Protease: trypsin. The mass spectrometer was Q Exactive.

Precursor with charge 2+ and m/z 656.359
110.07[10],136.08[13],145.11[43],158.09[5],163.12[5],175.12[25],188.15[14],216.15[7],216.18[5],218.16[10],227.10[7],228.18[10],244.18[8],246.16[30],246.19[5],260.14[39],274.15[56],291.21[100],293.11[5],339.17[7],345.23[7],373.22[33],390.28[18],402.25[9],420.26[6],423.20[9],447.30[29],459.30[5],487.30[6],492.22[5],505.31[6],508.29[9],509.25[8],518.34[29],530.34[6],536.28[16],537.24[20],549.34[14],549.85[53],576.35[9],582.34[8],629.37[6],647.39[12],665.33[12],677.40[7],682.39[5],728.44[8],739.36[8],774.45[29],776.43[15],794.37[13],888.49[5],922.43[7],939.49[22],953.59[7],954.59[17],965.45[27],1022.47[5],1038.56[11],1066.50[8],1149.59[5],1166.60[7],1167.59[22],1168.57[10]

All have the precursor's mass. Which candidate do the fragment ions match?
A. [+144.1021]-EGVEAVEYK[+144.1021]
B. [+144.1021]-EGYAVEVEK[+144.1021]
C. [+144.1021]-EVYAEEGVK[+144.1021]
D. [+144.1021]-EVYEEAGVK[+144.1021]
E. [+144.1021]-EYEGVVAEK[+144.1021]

D ([+144.1021]-EVYEEAGVK[+144.1021]). Matched fragment ions of the b and y series: 4 for A, 4 for B, 11 for C, 14 for D and 5 for E.

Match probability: 0.90
Peak labels:
- 136.08: immonium Y
- 145.11: tag ion
- 246.16: a1+
- 274.15: b1+
- 291.21: y1+
- 293.11: int. YE
- 345.23: a2+
- 373.22: b2+
- 390.28: y2+
- 447.30: y3+
- 508.29: a3+
- 518.34: y4+
- 536.28: b3+
- 629.37: y5-H2O+
- 647.39: y5+
- 665.33: b4+
- 776.43: y6+
- 794.37: b5+
- 922.43: b7+
- 939.49: y7+
- 1038.56: y8+